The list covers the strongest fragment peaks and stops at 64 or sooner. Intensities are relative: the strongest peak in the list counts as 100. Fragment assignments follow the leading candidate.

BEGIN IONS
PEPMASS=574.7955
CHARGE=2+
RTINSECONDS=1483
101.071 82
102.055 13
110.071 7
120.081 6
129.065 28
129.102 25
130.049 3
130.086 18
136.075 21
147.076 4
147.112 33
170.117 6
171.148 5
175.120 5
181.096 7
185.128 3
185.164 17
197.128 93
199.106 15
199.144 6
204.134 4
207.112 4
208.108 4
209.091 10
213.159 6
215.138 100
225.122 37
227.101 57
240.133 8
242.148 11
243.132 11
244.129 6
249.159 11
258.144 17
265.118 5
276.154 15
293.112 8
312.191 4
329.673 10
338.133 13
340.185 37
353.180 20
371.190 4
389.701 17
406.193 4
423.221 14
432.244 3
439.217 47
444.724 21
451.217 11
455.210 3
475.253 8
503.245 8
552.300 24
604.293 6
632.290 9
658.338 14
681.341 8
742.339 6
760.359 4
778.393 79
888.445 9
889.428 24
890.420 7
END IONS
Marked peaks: none
Proposed sequence: unknown

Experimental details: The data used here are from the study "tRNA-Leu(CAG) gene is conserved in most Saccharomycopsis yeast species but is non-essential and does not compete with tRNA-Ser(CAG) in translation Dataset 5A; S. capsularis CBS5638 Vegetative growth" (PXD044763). The sample comes from Saccharomycopsis capsularis. Experimental condition: strain: CBS5638; material: cells; time: 3 days (vegetative growth); medium: YPD agar. Peptides were produced with trypsin as the protease. Fragmentation was carried out by HCD, with Q Exactive as the instrument.